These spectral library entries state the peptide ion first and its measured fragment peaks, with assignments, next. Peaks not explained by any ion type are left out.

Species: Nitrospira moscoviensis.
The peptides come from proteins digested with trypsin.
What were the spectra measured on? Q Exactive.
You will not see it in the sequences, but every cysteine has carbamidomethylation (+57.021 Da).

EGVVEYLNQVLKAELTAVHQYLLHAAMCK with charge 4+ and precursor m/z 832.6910
228.135 28 internal-LN
229.118 84 internal-VE
242.187 15 internal-LK
243.111 40 internal-NQ
249.160 25 internal-YL-CO
258.146 25 a3
265.118 31 internal-EY-CO
268.130 38 b3-H2O
277.155 15 internal-YL
286.140 100 b3
292.081 12 internal-MC
293.115 22 internal-EY
307.144 77 y2
342.179 21 internal-NQV
356.194 20 internal-LNQ
357.217 12 a4
367.198 48 b4-H2O
385.210 14 b4
391.199 13 internal-YLN
392.184 17 internal-VEY
438.185 33 y3
455.264 14 internal-LNQV
496.243 21 b5-H2O
509.221 31 y4
519.258 14 internal-YLNQ
580.259 50 y5
686.338 34 y11^2+
717.313 51 y6
735.875 12 y12^2+
830.399 30 y7
878.439 13 y15^2+
884.484 13 y23^3+
938.841 12 y24^3+
943.477 42 y8
978.504 22 y17^2+
981.849 12 y25^3+
1042.552 29 y18^2+
1099.079 26 y19^2+
1106.548 54 y9
1148.629 20 y20^2+
1217.591 22 y10-NH3
1234.602 33 y10
1371.664 34 y11
1470.750 15 y12
Reliability: almost certain